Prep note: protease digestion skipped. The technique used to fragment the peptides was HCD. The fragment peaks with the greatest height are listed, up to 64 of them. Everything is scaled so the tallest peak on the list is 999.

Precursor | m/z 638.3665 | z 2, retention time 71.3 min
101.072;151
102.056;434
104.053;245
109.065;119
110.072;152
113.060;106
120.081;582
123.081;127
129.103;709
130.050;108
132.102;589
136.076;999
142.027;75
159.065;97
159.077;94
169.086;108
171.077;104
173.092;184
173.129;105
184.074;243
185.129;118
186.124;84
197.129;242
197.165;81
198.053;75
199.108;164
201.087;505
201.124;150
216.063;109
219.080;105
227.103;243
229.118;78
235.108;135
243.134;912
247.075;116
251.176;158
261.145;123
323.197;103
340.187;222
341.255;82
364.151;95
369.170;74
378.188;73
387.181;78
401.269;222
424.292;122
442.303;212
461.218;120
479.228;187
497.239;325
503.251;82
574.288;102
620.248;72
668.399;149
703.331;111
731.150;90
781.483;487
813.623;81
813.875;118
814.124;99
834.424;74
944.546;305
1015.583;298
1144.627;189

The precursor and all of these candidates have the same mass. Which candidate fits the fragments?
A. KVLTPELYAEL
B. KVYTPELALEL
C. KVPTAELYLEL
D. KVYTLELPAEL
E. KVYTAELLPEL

A, KVLTPELYAEL. Ion matches (b and y): 10 for A, 4 for B, 4 for C, 5 for D and 4 for E.

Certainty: 0.99
Fragment ions:
m/z 102.056: imm E
m/z 132.102: y1
m/z 136.076: imm Y
m/z 243.134: y2-H2O
m/z 261.145: y2
m/z 340.187: int(PEL)
m/z 341.255: b3
m/z 364.151: int(YAE)
m/z 424.292: b4-H2O
m/z 442.303: b4
m/z 503.251: int(PELY)
m/z 574.288: int(PELYA)
m/z 668.399: b6
m/z 703.331: int(PELYAE)
m/z 781.483: b7
m/z 834.424: y7
m/z 944.546: b8
m/z 1015.583: b9
m/z 1144.627: b10